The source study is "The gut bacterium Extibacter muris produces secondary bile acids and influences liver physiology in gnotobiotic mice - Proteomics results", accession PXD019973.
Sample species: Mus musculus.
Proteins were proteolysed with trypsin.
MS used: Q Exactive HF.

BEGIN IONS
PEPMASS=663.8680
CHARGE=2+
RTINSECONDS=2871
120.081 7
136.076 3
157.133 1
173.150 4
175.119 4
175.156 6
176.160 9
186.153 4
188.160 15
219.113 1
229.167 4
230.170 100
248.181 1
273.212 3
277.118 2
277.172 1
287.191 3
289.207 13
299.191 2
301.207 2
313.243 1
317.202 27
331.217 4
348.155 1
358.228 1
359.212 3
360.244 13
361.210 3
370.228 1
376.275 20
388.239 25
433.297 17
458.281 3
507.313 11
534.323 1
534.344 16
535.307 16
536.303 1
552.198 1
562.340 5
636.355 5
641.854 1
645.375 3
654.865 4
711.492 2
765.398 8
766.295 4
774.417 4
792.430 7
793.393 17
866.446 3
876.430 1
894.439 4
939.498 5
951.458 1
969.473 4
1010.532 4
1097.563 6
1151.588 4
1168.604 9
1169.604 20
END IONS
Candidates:
- [TMT6plex]-SAFEETGK[TMT6plex]: 0.99
Mods: a TMT 6/10/11-plex tag on the N-terminus and a TMT 6/10/11-plex tag on K8 | Elemental formula: C53[13C]8H97N11[15N]2O19 | Theoretical neutral mass: 1325.7233 Da | Error: -1.4 ppm | Neutral mass: 1325.721 Da
Marked peaks: 120.081 Imm-F; 219.113 AF internal; 230.170 whole tag; 277.118 FE internal; 289.207 a1; 317.202 b1; 348.155 AFE internal; 360.244 a2; 370.228 b2-H2O; 376.275 y1; 388.239 b2; 433.297 y2; 507.313 a3; 534.344 y3; 535.307 b3; 645.375 y4-H2O; 654.865 p-H2O²⁺; 765.398 a5; 774.417 y5-H2O; 792.430 y5; 793.393 b5; 866.446 a6; 876.430 b6-H2O; 894.439 b6; 939.498 y6; 951.458 b7; 1010.532 y7